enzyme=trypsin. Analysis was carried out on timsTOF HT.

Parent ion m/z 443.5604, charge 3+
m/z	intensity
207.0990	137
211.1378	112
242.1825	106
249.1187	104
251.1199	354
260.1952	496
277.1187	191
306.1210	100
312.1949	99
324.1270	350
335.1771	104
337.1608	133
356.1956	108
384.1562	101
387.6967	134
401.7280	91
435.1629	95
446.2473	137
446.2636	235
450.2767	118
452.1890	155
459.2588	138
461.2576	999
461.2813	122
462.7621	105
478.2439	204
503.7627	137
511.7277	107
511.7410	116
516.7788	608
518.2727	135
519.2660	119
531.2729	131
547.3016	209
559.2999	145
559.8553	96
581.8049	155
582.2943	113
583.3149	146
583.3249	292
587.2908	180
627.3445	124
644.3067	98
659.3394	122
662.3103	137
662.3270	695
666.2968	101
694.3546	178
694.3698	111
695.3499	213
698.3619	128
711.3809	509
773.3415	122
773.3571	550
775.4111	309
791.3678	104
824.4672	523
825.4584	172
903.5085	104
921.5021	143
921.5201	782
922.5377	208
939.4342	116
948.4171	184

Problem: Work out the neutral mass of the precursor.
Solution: 1327.659 Da, calculated as (m/z − 1.00728) × 3.

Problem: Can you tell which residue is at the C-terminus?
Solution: Lysine, K.

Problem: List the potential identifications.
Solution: MFEPIQHADIK (0.99)

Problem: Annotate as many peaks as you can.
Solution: 260.1952: y2 | 446.2636: y4 | 583.3149: y5 | 711.3809: y6 | 356.1956: y6^2 | 824.4672: y7 | 921.5201: y8 | 461.2576: y8^2 | 694.3546: y6-NH3 | 903.5085: y8-H2O | 516.7788: y9-H2O^2 | 251.1199: a2 | 337.1608: internal-QHA | 452.1890: internal-QHAD | 547.3016: internal-PIQHA | 662.3270: internal-PIQHAD

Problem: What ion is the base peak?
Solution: Assignment for m/z 461.2576: y8^2, i.e. the last 8 residues (PIQHADIK), charge 2+.

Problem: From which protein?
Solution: Elongation factor 2 (NEF87_001175, A0ABY6HN09), residues 635 to 645.

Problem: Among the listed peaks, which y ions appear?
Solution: y2, y4, y5, y6, y7 and y8.

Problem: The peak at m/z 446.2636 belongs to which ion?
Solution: The identity of the m/z 446.2636 peak is y4: the last 4 residues (ADIK), charge 1+.